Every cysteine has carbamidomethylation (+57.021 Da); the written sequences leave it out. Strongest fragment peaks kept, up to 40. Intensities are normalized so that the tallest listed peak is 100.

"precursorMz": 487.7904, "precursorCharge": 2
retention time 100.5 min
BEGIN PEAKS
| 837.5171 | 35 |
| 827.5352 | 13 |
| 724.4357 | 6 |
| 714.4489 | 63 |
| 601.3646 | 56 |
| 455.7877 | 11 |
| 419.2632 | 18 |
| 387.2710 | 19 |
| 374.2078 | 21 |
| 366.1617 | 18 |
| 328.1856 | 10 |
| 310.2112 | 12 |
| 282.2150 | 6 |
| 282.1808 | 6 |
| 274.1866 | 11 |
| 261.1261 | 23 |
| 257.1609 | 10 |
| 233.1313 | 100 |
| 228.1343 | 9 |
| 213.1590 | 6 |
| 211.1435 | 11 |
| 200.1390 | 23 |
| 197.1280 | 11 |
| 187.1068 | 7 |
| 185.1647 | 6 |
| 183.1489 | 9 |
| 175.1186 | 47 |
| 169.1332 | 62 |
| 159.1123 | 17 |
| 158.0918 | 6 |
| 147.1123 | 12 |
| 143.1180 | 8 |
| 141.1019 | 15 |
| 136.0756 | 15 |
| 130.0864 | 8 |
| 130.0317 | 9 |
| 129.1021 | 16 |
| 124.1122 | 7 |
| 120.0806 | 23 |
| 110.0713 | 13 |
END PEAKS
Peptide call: M[Oxidation]LLDVLVR - high
Chemical formula: C43H79N11O12S; Monoisotopic mass: 973.5630 Da; Intensity explained: 55%; Bond coverage: 6 of 7; Observed mass: 973.566 Da; Residues the ladder does not order: D4-V5
Marked peaks:
BEGIN PEAKS
| 837.5171 | 35 | [n/a]
| 827.5352 | 13 | [y7]
| 724.4357 | 6 | [n/a]
| 714.4489 | 63 | [y6]
| 601.3646 | 56 | [y5]
| 455.7877 | 11 | [prec-CH4SO 2+]
| 419.2632 | 18 | [n/a]
| 387.2710 | 19 | [y3]
| 374.2078 | 21 | [b3]
| 366.1617 | 18 | [n/a]
| 328.1856 | 10 | [internal LDV]
| 310.2112 | 12 | [b3-CH4SO]
| 282.2150 | 6 | [n/a]
| 282.1808 | 6 | [n/a]
| 274.1866 | 11 | [y2]
| 261.1261 | 23 | [b2]
| 257.1609 | 10 | [y2-NH3]
| 233.1313 | 100 | [a2]
| 228.1343 | 9 | [n/a]
| 213.1590 | 6 | [internal VL]
| 211.1435 | 11 | [n/a]
| 200.1390 | 23 | [n/a]
| 197.1280 | 11 | [b2-CH4SO]
| 187.1068 | 7 | [n/a]
| 185.1647 | 6 | [internal VL-CO]
| 183.1489 | 9 | [n/a]
| 175.1186 | 47 | [y1]
| 169.1332 | 62 | [n/a]
| 159.1123 | 17 | [n/a]
| 158.0918 | 6 | [y1-NH3]
| 147.1123 | 12 | [n/a]
| 143.1180 | 8 | [n/a]
| 141.1019 | 15 | [n/a]
| 136.0756 | 15 | [n/a]
| 130.0864 | 8 | [n/a]
| 130.0317 | 9 | [n/a]
| 129.1021 | 16 | [n/a]
| 124.1122 | 7 | [n/a]
| 120.0806 | 23 | [n/a]
| 110.0713 | 13 | [n/a]
END PEAKS

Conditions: Proteolysis was carried out with trypsin. Instrument: Q Exactive, HCD.